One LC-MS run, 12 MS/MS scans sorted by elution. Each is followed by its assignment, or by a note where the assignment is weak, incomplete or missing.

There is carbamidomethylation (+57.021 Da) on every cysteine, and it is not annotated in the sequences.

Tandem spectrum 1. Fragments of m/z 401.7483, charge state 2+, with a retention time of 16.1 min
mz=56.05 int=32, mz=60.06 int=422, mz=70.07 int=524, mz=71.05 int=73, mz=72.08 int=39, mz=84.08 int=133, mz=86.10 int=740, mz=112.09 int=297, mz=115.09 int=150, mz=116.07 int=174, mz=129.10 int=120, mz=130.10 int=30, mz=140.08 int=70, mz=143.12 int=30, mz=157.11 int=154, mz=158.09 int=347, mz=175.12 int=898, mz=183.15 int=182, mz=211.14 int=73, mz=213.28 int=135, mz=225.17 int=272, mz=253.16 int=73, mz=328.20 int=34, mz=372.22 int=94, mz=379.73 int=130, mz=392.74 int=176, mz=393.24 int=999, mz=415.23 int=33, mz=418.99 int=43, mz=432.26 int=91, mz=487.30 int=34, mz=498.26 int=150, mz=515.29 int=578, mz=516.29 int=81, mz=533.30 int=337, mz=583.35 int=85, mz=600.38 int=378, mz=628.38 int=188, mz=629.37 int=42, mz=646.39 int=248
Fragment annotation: none
Best match: unidentified

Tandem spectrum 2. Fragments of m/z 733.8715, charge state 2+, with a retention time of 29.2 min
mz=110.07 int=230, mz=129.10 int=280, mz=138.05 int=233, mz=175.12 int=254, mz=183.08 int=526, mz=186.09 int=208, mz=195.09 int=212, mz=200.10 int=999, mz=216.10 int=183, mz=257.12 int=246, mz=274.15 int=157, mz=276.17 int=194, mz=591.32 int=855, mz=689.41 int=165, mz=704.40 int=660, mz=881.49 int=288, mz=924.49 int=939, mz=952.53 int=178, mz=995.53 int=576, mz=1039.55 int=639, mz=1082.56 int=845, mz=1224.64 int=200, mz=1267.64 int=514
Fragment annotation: {"175.12": "y1+ +R", "591.32": "y5+", "704.40": "y6+ +I", "924.49": "y8+ +GY", "995.53": "y9+ +A", "1082.56": "y10+ +S", "1267.64": "y12+ +GQ", "200.10": "b2+ +AQ", "257.12": "b3+ +G", "183.08": "b2-NH3+", "186.09": "int(QG)", "216.10": "int(QS)"}
Best match: AQGQSAGYIGTK[Carbamyl]SR
Estimated probability: 90%
Calculated mass: 1465.7274 Da
Share of listed intensity explained: 71%

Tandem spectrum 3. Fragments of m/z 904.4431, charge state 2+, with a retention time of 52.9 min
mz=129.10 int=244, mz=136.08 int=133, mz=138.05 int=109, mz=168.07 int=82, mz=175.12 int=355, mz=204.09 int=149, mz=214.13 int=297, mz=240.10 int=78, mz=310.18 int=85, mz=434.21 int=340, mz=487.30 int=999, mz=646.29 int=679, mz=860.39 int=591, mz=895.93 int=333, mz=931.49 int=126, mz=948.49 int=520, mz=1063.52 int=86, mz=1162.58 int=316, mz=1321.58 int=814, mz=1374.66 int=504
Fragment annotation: {"175.12": "y1+ +R", "487.30": "y5+", "948.49": "y9+", "1063.52": "y10+ +D", "1162.58": "y11+ +V", "1374.66": "y13+ +PD", "434.21": "b3+ +YNR", "646.29": "b5+ +PD", "860.39": "b7+ +VD", "1321.58": "b11+", "895.93": "parent-NH3++", "136.08": "Y immonium"}
Best match: YNRPDVDFQADVGGVR
Estimated probability: 40%
Runners-up: anything else, 60%

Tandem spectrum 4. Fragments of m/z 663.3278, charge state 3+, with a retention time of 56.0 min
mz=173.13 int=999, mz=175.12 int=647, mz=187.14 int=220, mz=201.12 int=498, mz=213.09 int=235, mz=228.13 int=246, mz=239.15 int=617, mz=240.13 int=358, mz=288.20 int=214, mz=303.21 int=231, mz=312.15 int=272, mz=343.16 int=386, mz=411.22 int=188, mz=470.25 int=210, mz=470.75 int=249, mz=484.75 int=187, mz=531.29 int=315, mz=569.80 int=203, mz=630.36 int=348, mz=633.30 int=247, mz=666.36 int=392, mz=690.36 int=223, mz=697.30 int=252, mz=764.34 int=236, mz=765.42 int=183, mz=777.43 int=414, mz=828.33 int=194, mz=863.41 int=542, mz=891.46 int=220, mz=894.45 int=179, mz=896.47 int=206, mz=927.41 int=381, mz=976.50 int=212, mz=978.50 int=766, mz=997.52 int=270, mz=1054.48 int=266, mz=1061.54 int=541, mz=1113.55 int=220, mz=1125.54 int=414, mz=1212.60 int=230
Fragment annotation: {"175.12": "y1+ +R", "303.21": "y2+ +K", "666.36": "y5+ +SFE", "765.42": "y6+ +V", "896.47": "y7+ +M", "997.52": "y8+ +T", "1212.60": "y10+ +SQ", "228.13": "b2+ +LN", "343.16": "b3+ +D"}
Best match: LNDLASCSQTMVSFEKR selected as M+2
Estimated probability: 90%
Calculated mass: 1984.9346 Da
Share of listed intensity explained: 21%

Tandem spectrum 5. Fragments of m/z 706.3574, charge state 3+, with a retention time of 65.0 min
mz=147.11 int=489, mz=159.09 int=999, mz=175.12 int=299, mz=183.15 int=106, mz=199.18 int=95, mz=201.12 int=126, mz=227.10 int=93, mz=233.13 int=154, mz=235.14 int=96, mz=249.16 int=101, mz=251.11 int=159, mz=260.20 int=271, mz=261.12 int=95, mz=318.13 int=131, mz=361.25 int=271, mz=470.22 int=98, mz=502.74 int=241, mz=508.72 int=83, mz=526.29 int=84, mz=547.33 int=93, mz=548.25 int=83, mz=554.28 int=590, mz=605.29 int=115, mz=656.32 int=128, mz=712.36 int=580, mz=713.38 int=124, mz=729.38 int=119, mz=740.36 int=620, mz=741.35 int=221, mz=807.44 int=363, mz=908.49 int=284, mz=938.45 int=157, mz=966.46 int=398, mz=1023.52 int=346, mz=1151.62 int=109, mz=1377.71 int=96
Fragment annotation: {"147.11": "y1+ +K", "260.20": "y2+ +L", "361.25": "y3+ +T", "547.33": "y4+ +W", "807.44": "y6+ +PY", "908.49": "y7+ +T", "1023.52": "y8+ +D", "1151.62": "y9+ +K", "1377.71": "y11+ +PE", "554.28": "b4+", "740.36": "b5+ +W", "966.46": "b7+ +PE", "605.29": "b9++ +KD", "526.29": "a4+", "227.10": "int(PE)", "233.13": "int(PY-CO)", "261.12": "int(PY)", "470.22": "int(PEKD)", "548.25": "int(TPYW)", "159.09": "W immonium"}
Best match: RPWNWPEKDTPYWTLK
Estimated probability: 99%
Calculated mass: 2116.0530 Da
Share of listed intensity explained: 67%

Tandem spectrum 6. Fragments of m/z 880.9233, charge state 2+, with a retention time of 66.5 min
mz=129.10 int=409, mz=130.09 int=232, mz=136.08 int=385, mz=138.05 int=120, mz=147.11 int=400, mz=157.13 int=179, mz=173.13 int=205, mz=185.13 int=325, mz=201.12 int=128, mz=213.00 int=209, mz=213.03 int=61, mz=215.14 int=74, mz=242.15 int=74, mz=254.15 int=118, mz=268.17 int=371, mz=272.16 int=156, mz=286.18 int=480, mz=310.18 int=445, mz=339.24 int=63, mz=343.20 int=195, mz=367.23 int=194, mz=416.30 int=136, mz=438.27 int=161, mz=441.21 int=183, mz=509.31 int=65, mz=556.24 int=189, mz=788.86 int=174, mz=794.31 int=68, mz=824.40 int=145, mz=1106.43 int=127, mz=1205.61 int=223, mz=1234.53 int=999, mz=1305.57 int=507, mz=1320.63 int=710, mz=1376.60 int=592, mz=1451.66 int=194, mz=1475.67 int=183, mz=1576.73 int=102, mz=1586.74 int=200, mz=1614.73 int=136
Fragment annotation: {"147.11": "y1+ +K", "310.18": "y2+ +Y", "441.21": "y3+ +M", "556.24": "y4+ +D", "794.31": "y6+ +TD[Cation:Na]", "1234.53": "y10+", "1305.57": "y11+ +A", "1376.60": "y12+ +A", "1475.67": "y13+ +V", "1576.73": "y14+ +T", "788.86": "y14++", "824.40": "y15++ +A", "185.13": "b2+ +LA", "286.18": "b3+ +T", "1205.61": "b12+", "1320.63": "b13+ +D", "1451.66": "b14+ +M", "1614.73": "b15+ +Y", "129.10": "y1-H2O+", "130.09": "y1-NH3+", "268.17": "b3-H2O+", "367.23": "b4-H2O+", "438.27": "b5-H2O+", "509.31": "b6-H2O+", "157.13": "a2+", "1586.74": "a15+", "173.13": "int(TV-CO)", "201.12": "int(TV)", "215.14": "int(LT)", "242.15": "int(VAA)", "254.15": "int(ATV-H2O)", "272.16": "int(ATV)", "343.20": "int(ATVA)", "136.08": "Y immonium"}
Best match: LATVAAPELTTDDMYK and a sodium ion in place of a proton (+21.982 Da), position not fixed by the fragments
Estimated probability: 90%

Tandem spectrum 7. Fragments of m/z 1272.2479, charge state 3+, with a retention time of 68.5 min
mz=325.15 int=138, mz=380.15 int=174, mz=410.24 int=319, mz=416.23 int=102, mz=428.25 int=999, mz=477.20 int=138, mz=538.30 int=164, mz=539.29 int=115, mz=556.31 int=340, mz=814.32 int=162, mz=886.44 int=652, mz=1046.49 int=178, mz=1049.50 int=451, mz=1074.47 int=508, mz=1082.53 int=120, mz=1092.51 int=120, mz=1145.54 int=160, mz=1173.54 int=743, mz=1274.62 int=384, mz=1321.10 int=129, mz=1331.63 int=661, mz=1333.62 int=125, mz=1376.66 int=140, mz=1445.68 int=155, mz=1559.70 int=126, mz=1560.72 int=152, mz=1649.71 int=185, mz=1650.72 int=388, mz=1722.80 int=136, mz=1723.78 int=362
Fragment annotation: {"428.25": "y4+", "556.31": "y5+ +Q", "886.44": "y8+ +GCI", "1049.50": "y9+ +Y", "1274.62": "y11+ +PQ", "1331.63": "y12+ +G", "1445.68": "y13+ +N", "1560.72": "y14+ +N[Deamidated]", "1723.78": "y15+ +Y", "1321.10": "y24++", "1074.47": "b10+", "1173.54": "b11+ +V", "1649.71": "b15+", "410.24": "y4-H2O+", "538.30": "y5-H2O+", "539.29": "y5-NH3+", "1559.70": "y29-H2O++", "1145.54": "a11+", "477.20": "int(PTYD)", "1650.72": "b15+ iso1"}
Best match: VFICTGSDGHVPTYDPTGSVYN[Deamidated]NGPQYGCIQPSPK selected as M+1
Estimated probability: 60%
Runners-up: VFICTGSDGHVPTYDPTGSVYNN[Deamidated]GPQYGCIQPSPK selected as M+1, 20%; VFICTGSDGHVPTYDPTGSVYNNGPQYGCIQPSPK selected as M+2, 10%

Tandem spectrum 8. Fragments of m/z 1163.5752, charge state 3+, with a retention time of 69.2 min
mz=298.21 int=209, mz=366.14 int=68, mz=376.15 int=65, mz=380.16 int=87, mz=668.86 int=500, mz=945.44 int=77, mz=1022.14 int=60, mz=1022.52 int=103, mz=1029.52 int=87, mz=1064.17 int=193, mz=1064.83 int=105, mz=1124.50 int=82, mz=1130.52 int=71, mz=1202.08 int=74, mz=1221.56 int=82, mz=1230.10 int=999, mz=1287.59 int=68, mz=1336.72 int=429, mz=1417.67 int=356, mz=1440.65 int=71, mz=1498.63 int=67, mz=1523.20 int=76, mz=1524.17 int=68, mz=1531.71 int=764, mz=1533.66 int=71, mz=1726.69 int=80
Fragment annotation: {"1022.52": "y9+", "1336.72": "y12+ +GTR", "668.86": "y12++", "1230.10": "y24++", "1287.59": "y25++ +D", "1417.67": "y27++ +PY", "1531.71": "y29++ +PM", "1064.17": "y30+++ +K", "298.21": "b3+ +VVV", "1029.52": "b9+", "1221.56": "y24-NH3++", "1523.20": "y29-NH3++", "376.15": "int(PYD)"}
Best match: VVVKPMPYDGPGGTYSFGSPDGTRPGVFYANVR selected as M+1
Estimated probability: 60%
Runners-up: anything else, 40%

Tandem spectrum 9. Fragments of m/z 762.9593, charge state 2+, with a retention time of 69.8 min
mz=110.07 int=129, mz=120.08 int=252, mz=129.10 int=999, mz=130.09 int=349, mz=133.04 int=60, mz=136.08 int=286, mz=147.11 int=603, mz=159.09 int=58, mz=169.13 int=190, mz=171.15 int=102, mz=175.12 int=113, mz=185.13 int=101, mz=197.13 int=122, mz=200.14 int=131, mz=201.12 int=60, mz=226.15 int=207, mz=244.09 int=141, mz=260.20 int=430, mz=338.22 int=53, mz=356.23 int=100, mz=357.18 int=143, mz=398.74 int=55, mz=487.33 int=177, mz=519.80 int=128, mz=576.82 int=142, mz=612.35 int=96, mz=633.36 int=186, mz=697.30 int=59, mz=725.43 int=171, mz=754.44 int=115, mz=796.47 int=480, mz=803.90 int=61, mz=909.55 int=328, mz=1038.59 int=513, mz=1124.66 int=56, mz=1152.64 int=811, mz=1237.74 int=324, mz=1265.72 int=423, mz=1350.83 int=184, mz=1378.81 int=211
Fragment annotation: {"147.11": "y1+ +K", "260.20": "y2+ +L", "487.33": "y4+ +NL", "612.35": "b5+", "725.43": "b6+ +L", "796.47": "b7+ +A", "398.74": "b7++", "909.55": "b8+ +L", "1038.59": "b9+ +E", "519.80": "b9++", "1152.64": "b10+ +N", "576.82": "b10++", "1265.72": "b11+ +L", "633.36": "b11++", "1378.81": "b12+ +L", "129.10": "y1-H2O+", "130.09": "y1-NH3+", "356.23": "y6-H2O++", "754.44": "parent-NH3++", "185.13": "int(LA)", "244.09": "int(NE)", "357.18": "int(NEL)"}
Best match: VLRNELALENLLK
Estimated probability: 75%
Runners-up: anything else, 25%

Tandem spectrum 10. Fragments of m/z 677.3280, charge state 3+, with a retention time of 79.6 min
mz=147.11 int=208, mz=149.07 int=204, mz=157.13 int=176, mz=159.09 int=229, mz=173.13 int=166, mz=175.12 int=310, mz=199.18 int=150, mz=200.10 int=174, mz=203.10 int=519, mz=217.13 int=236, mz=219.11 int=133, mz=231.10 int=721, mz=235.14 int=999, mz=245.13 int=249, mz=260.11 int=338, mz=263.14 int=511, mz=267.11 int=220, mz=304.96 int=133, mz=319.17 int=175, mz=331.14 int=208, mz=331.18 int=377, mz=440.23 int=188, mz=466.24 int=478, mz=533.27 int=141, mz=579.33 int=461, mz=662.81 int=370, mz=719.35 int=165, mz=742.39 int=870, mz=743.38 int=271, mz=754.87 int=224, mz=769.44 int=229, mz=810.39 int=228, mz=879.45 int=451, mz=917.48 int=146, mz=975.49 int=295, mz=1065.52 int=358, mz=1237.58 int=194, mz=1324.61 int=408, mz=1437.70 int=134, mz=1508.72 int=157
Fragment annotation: none
Best match: no confident match

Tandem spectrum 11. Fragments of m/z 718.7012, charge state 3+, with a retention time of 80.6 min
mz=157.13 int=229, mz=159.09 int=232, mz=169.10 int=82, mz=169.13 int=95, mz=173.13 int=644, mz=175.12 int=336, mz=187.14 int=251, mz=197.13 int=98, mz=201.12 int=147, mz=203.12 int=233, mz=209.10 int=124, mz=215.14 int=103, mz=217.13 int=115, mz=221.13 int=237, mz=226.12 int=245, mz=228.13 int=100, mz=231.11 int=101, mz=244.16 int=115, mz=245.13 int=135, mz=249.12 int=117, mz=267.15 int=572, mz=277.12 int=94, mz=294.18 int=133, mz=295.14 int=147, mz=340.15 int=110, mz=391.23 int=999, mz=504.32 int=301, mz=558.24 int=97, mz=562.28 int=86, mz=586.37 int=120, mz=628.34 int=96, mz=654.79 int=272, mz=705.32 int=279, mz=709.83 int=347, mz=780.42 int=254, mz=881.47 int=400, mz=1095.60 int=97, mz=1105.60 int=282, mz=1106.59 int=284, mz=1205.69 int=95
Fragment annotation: {"294.18": "y2+ +FK", "391.23": "y3+ +P", "504.32": "y4+ +L", "780.42": "y6+ +FE", "881.47": "y7+ +T", "1095.60": "y9+ +TL", "295.14": "b2+ +FF", "705.32": "b6+", "267.15": "a2+"}
Best match: FFMAHAPQGATLTFELPFK selected as M+1
Estimated probability: 90%
Calculated mass: 2152.0816 Da
Share of listed intensity explained: 36%

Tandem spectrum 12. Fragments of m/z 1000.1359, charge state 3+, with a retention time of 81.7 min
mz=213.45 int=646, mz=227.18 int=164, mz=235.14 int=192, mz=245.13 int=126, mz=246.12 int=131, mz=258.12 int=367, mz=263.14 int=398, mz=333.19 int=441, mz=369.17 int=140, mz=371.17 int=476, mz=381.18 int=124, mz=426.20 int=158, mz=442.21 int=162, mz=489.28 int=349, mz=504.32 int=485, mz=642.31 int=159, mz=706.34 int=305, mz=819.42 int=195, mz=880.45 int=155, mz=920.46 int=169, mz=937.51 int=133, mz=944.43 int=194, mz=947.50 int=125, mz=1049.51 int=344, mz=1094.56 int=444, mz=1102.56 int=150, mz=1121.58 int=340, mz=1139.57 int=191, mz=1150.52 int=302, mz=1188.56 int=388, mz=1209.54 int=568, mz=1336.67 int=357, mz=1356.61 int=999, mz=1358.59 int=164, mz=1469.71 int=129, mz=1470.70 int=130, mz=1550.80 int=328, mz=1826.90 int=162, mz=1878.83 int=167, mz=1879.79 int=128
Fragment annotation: {"333.19": "y2+ +WK", "489.28": "y4+ +GV", "819.42": "y7+ +QSN[Deamidated]", "947.50": "y8+ +K", "1094.56": "y9+ +F", "1336.67": "y11+ +EI", "1550.80": "y13+ +TI", "1188.56": "y21++", "371.17": "b3-H2O+", "442.21": "b4-H2O+"}
Best match: TTWAYGDNTYGSMTIEIFKQSN[Deamidated]GVWK
Estimated probability: 85%
Runners-up: TTWAYGDNTYGSMTIEIFKQ[Deamidated]SNGVWK, 5%
Calculated mass: 2997.3855 Da
Share of listed intensity explained: 29%

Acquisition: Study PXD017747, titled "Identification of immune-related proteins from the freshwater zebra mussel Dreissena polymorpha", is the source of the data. The sample was prepared from Dreissena polymorpha. Protein digestion was performed with trypsin. The mass spectrometer used for acquisition was Q Exactive HF.